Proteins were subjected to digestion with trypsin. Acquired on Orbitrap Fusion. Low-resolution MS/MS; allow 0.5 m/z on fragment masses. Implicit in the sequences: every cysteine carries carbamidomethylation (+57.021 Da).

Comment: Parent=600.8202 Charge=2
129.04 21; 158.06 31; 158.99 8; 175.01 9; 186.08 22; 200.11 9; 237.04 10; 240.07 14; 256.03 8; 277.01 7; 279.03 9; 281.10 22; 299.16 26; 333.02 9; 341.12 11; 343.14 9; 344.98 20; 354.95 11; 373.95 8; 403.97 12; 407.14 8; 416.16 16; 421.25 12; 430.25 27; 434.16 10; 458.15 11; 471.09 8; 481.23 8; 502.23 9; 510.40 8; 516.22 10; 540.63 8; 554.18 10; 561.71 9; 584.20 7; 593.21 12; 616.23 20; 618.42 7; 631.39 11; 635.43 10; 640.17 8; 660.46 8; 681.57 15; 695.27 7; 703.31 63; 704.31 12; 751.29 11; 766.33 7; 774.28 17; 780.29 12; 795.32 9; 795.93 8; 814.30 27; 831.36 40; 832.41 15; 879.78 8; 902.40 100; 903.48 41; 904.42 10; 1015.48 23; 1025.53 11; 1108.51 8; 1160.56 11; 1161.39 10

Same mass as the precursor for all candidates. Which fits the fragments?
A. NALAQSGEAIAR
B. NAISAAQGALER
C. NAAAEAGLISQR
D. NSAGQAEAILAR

A fits best.

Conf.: very high, 99%
Labelled peaks: 902.40 (y9), 703.31 (y7), 903.48 (y9 M+1), 831.36 (y8), 158.06 (a2), 430.25 (y4), 814.30 (y8-NH3 or a9), 299.16 (b3), 1015.48 (y10), 281.10 (b3-H2O), 186.08 (b2), 616.23 (y6), 416.16 (y8 2+), 832.41 (y8 M+1), 704.31 (y7 M+1), 341.12 (y3-H2O), 175.01 (y1), 481.23 (b5-NH3)